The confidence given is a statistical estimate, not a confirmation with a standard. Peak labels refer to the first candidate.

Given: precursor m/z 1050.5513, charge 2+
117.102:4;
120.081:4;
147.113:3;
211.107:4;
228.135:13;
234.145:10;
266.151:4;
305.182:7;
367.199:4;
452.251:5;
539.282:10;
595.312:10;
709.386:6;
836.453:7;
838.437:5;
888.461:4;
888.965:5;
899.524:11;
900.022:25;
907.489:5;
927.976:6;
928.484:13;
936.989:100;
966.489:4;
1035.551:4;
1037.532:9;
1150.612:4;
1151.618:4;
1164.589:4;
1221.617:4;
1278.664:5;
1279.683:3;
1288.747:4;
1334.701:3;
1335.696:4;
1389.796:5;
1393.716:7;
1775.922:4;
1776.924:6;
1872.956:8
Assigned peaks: Imm-F = 120.08; y1 = 147.11; b2-NH3 = 211.11; b2 = 228.14; y2 = 234.15; internal PPA = 266.15; y3 = 305.18; internal PPAT = 367.20; y4 = 452.25; y5 = 539.28; internal PPATLD = 595.31; y7 = 709.39; y8 = 838.44; y17^2 = 888.46; y17^2 iso1 = 888.97; y18-H2O^2 = 927.98; y18-NH3^2 = 928.48; y18^2 = 936.99; y9 = 966.49; y10 = 1037.53; y11 = 1150.61; y11 iso1 = 1151.62; y12 = 1278.66; y17 = 1775.92; y17 iso1 = 1776.92; y18 = 1872.96
Putative peptide: VQPPATLDQLAQEGISFASK, 99%
PTMs: none
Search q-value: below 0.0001
Source protein: Monodehydroascorbate reductase (AFRR, Q43497)
Position in protein: 413-432
Residues the ladder does not order: V1-Q2, P4-D8, G14-I15

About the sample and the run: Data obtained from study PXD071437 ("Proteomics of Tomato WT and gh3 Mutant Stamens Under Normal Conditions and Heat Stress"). The sample analysed here came from Solanum lycopersicum. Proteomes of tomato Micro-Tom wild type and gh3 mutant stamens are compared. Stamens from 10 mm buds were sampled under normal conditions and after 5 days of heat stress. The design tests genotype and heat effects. Sample conditions: strain: Micro-Tom; material: stamens from 10 mm floral buds. The digestion used trypsin. Spectrometer: Q Exactive.